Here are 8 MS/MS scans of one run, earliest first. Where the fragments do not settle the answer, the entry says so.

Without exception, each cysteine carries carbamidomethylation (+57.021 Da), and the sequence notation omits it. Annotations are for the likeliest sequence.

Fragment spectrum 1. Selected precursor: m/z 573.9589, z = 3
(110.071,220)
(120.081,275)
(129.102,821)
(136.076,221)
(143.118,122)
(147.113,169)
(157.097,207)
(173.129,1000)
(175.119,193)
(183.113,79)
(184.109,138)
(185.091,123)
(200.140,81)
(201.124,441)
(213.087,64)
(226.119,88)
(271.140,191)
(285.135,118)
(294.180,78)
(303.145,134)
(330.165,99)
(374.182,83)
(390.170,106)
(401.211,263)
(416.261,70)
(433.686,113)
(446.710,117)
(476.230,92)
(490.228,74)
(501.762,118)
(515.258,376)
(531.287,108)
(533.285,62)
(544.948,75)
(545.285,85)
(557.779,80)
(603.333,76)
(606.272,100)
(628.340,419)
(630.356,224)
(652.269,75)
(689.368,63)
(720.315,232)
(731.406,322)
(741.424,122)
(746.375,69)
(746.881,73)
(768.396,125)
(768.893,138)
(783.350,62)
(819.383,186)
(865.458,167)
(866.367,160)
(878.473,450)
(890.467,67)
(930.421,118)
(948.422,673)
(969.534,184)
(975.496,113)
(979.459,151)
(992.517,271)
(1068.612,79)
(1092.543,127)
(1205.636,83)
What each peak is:
  175.119 y1+ +R
  401.211 y3+ +PE
  515.258 y4+ +N
  628.340 y5+ +L
  741.424 y6+ +L
  969.534 y8+ +DL
  1068.612 y9+ +V
  603.333 y10++ +H
  768.396 y13++ +DSQ
  544.948 y14+++ +P
  185.091 b2+ +SP
  652.269 b6+
  866.367 b8+ +VD
  433.686 b8++
  979.459 b9+ +L
  490.228 b9++
  1092.543 b10+ +L
  1205.636 b11+ +L
  157.097 a2+
  110.071 imm(H)
  545.285 y14+++ isotope
  768.893 y13++ isotope
Shortlist:
1. SPDSQHVDLLLNPER: almost certain
Theoretical neutral mass: 1718.8588 Da

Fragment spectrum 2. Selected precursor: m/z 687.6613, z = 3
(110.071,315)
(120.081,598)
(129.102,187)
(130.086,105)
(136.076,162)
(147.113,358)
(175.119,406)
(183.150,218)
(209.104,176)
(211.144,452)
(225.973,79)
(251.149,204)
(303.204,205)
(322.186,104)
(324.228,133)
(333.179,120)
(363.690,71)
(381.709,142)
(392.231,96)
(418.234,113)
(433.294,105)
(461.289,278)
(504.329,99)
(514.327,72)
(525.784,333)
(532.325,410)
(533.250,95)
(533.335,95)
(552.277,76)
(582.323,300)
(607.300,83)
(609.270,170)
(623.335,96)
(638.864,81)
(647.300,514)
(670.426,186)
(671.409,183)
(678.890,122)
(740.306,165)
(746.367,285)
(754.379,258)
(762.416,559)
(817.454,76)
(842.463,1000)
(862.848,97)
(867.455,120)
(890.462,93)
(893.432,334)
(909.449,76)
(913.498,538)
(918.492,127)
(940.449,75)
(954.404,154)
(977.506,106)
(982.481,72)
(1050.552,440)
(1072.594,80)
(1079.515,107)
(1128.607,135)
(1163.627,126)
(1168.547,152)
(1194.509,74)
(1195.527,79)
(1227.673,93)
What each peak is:
  147.113 y1+ +K
  333.179 y3+ +GE
  533.250 y5+ +AE
  647.300 y6+ +N
  746.367 y7+ +V
  893.432 y8+ +F
  1079.515 y10+ +GE
  1194.509 y11+ +N[Deamidated]
  607.300 b5+
  754.379 b6+ +F
  867.455 b7+ +I
  982.481 b8+ +N[Deamidated]
  1168.547 b10+ +GE
  129.102 y1-H2O+
  130.086 y1-NH3+
  110.071 imm(H)
  120.081 imm(F)
Shortlist:
1. MPHQLFIN[Deamidated]GEFVNAEGEK: almost certain
Theoretical neutral mass: 2059.9673 Da

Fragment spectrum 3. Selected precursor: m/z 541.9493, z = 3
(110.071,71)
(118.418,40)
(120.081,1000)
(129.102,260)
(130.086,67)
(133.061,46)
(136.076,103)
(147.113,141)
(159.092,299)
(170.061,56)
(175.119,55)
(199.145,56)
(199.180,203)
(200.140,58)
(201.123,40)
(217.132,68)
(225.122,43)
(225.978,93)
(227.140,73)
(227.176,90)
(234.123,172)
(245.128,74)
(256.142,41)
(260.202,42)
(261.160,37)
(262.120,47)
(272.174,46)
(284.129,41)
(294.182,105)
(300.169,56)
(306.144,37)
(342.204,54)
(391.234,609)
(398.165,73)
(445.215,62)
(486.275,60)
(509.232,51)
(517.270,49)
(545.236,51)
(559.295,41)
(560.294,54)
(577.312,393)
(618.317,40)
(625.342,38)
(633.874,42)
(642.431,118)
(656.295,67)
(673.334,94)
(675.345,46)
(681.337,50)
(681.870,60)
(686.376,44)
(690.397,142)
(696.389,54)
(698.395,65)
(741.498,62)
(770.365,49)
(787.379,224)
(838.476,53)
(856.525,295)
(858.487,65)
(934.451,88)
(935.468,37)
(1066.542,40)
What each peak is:
  147.113 y1+ +K
  294.182 y2+ +F
  391.234 y3+ +P
  577.312 y4+ +W
  690.397 y5+ +L
  1066.542 y8+ +N[Deamidated]NF
  681.870 y11++ +KPA
  262.120 b2+ +NF
  673.334 b6+
  787.379 b7+ +N
  934.451 b8+ +F
  129.102 y1-H2O+
  130.086 y1-NH3+
  560.294 y4-NH3+
  656.295 b6-NH3+
  770.365 b7-NH3+
  234.123 a2+
  245.128 int PF
  261.160 int FL
  545.236 int PAN[Deamidated]NF
  120.081 imm(F)
  159.092 imm(W)
Shortlist:
1. NFKPAN[Deamidated]NFLWPFK: highly likely
2. NFKPANN[Deamidated]FLWPFK: less likely
These differ only in where the modification sits.
Theoretical neutral mass: 1622.8245 Da

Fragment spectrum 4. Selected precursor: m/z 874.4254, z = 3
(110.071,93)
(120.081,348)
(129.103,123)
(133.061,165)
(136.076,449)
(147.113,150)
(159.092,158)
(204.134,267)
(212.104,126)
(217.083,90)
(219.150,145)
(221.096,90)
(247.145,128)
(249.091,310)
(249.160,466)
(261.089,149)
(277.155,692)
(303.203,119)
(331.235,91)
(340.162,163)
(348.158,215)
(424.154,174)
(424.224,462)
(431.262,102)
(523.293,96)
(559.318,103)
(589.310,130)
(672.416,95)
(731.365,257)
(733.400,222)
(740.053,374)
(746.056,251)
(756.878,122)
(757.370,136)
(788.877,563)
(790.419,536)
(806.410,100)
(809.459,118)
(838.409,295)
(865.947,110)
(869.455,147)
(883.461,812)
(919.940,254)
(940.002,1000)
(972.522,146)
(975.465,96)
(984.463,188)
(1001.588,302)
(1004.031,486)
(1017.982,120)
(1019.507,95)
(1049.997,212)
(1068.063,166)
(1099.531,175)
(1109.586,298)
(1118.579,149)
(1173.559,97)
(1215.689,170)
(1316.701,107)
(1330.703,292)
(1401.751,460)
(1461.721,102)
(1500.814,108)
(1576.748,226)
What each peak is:
  147.113 y1+ +K
  204.134 y2+ +G
  303.203 y3+ +V
  431.262 y4+ +Q
  559.318 y5+ +Q
  809.459 y7+ +HI
  972.522 y8+ +Y
  1461.721 y13+
  731.365 y13++
  1576.748 y14+ +N[Deamidated]
  788.877 y14++
  838.409 y15++ +V
  919.940 y16++ +Y
  984.463 y17++ +E
  277.155 b2+ +LY
  424.224 b3+ +F
  523.293 b4+ +V
  129.103 y1-H2O+
  756.878 y14-CH4SO++
  806.410 y15-CH4SO++
  975.465 y17-H2O++
  249.160 a2+
  219.150 int FV-CO
  247.145 int FV
  261.089 int ME
  424.154 int MEY
  110.071 imm(H)
  120.081 imm(F)
  136.076 imm(Y)
Shortlist:
1. LYFVMEYVN[Deamidated]GGDLM[Oxidation]YHIQQVGK: highly likely
Theoretical neutral mass: 2620.2342 Da

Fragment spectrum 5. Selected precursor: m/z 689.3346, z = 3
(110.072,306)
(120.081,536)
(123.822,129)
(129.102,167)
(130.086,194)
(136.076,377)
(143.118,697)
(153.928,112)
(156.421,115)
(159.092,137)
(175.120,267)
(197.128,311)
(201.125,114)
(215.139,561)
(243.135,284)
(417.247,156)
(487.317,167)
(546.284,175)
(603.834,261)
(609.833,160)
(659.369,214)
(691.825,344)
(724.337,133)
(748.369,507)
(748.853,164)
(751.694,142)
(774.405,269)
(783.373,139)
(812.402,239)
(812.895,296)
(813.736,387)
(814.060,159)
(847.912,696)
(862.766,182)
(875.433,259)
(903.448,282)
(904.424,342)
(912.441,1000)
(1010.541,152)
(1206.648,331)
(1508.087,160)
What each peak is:
  175.120 y1+ +R
  417.247 y3+ +LE
  546.284 y4+ +E
  659.369 y5+ +L
  774.405 y6+ +D
  903.448 y7+ +E
  691.825 y11++
  748.369 y12++ +I
  812.402 y13++ +Q
  847.912 y14++ +A
  912.441 y15++ +E
  243.135 b2+ +EL
  215.139 a2+
  201.125 int IS
Shortlist:
1. ELEAQISELQEDLELER, carrying a sodium ion in place of a proton (+21.982 Da) at an undetermined site: about even
2. ELEAQLSELQEDLELER with a sodium ion in place of a proton (+21.982 Da) (unlocalised): about even
These differ only by I and L, which have the same mass.

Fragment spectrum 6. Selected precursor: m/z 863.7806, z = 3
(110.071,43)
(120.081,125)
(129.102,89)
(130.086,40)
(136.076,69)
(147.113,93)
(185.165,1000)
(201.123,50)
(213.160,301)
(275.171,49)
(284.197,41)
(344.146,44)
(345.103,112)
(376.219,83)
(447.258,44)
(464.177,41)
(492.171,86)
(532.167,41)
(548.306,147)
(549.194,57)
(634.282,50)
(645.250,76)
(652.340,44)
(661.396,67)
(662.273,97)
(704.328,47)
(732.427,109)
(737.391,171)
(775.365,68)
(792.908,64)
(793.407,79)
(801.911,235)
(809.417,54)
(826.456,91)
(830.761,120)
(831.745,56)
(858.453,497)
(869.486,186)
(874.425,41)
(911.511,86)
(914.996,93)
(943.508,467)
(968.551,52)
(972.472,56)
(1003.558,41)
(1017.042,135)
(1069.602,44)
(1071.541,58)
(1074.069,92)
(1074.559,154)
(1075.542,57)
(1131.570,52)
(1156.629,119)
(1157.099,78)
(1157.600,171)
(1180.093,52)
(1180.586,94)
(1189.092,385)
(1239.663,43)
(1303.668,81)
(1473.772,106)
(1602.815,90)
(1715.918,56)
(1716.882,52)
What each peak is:
  147.113 y1+ +K
  275.171 y2+ +Q
  376.219 y3+ +T
  447.258 y4+ +A
  548.306 y5+ +T
  661.396 y6+ +I
  732.427 y7+ +A
  869.486 y8+ +H
  968.551 y9+ +V
  1069.602 y10+ +T
  1156.629 y11+ +S
  1303.668 y12+ +M[Oxidation]
  652.340 y12++
  1473.772 y14+ +GL
  737.391 y14++
  1602.815 y15+ +E
  801.911 y15++
  858.453 y16++ +I
  914.996 y17++ +I
  943.508 y18++ +G
  1017.042 y19++ +F
  1074.069 y20++ +N
  1131.570 y21++ +D
  1189.092 y22++ +N[Deamidated]
  830.761 y23+++ +I
  213.160 b2+ +VI
  704.328 b6+
  874.425 b8+ +GI
  129.102 y1-H2O+
  130.086 y1-NH3+
  1239.663 y12-CH4SO+
  792.908 y15-H2O++
  793.407 y15-NH3++
  826.456 y16-CH4SO++
  911.511 y18-CH4SO++
  1157.099 y22-CH4SO++
  1180.093 y22-H2O++
  1180.586 y22-NH3++
  185.165 a2+
  201.123 int TV
  284.197 int GII
  344.146 int IN[Deamidated]D
  345.103 int N[Deamidated]DN
  492.171 int N[Deamidated]DNF
  110.071 imm(H)
  120.081 imm(F)
  1157.600 y22-CH4SO++ isotope
Shortlist:
1. VIN[Deamidated]DNFGIIEGLM[Oxidation]STVHAITATQK: about even
2. VINDN[Deamidated]FGIIEGLM[Oxidation]STVHAITATQK: about even
These differ only in where the modification sits.

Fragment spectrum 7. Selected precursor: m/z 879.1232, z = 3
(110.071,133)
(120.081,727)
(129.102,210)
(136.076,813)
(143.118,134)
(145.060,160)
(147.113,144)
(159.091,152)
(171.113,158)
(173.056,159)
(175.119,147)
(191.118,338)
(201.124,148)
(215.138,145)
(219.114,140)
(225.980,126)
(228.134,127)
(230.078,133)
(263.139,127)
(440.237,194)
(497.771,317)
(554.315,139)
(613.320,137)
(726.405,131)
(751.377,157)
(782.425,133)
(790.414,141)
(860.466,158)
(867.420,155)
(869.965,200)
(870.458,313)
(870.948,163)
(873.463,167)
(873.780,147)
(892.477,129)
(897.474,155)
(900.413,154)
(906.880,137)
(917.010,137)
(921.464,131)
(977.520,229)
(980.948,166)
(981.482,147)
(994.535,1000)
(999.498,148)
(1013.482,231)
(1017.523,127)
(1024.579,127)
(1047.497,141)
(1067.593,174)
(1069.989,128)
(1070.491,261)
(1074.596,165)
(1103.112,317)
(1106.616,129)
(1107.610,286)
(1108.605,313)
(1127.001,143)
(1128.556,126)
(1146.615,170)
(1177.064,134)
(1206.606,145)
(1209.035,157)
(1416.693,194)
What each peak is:
  897.474 y8+
  994.535 y9+ +P
  497.771 y9++
  1107.610 y10+ +L
  554.315 y10++
  860.466 y16++
  917.010 y17++ +L
  1074.596 y20++ +TTL
  1103.112 y21++ +G
  1146.615 y22++ +S
  173.056 b2+ +DG
  782.425 y7-H2O+
  440.237 y8-H2O++
  977.520 y9-NH3+
  145.060 a2+
  873.463 precursor-NH3+++
  1108.605 y10+ isotope
Shortlist:
1. DGNGSGTTLLEALDAILPPSRPTDKP: highly likely
Theoretical neutral mass: 2634.3501 Da

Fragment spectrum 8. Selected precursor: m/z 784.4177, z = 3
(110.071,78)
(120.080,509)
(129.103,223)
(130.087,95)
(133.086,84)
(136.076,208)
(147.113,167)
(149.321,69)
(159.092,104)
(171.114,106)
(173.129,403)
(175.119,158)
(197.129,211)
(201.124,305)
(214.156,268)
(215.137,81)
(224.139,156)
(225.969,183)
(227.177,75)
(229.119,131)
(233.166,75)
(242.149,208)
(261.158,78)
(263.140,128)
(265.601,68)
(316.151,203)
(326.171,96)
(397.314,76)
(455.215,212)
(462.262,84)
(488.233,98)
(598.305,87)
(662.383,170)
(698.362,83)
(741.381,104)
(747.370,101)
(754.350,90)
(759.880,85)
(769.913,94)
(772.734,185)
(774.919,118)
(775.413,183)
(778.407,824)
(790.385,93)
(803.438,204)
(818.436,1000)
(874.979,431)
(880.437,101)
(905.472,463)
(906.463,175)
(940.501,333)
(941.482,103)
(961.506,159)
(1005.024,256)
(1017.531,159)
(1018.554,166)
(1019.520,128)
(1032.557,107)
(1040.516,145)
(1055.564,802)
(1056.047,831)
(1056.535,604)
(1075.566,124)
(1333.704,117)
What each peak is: -
Shortlist: unknown

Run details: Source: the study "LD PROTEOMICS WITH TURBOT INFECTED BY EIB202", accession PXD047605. Sample origin: Scophthalmus maximus. Turbot were injected intraperitoneally with PBS, live Edwardsiella piscicida EIB202, or inactivated EIB202 to test how immune stimulation changes the liver lipid droplet proteome. Liver lipid droplets were isolated 48 hours after injection and analysed by label-free quantitative proteomics. Experimental condition: material: liver lipid droplets; time: 48 hours post-injection; treatment: PBS injection (control). The enzyme used for digestion was trypsin. Instrument = Q Exactive HF; fragmentation = HCD.